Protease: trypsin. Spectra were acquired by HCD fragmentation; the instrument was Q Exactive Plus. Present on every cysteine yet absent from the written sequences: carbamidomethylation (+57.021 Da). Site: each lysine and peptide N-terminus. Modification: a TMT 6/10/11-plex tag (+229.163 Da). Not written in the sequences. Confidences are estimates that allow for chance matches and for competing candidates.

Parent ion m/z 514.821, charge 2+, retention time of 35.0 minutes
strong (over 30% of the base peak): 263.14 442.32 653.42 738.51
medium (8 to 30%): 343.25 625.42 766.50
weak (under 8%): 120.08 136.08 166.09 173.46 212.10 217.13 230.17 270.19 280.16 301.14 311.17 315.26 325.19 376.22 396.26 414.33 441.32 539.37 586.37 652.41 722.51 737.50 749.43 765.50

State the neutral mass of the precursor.
Subtract 1.00728 from the m/z and multiply the result by 2: 1027.627 Da.

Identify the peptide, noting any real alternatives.
LVPNIPF
Confidence: good

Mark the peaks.
166.09 is y1 | 263.14 is y2 | 376.22 is y3 | 343.25 is b1 | 442.32 is b2 | 539.37 is b3 | 653.42 is b4 | 766.50 is b5 | 315.26 is a1 | 414.33 is a2 | 625.42 is a4 | 738.51 is a5 | 212.10 is internal PN | 311.17 is internal VPN | 325.19 is internal PNI | 120.08 is Imm-F | 230.17 is tag ion

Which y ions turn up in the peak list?
y1, y2 and y3.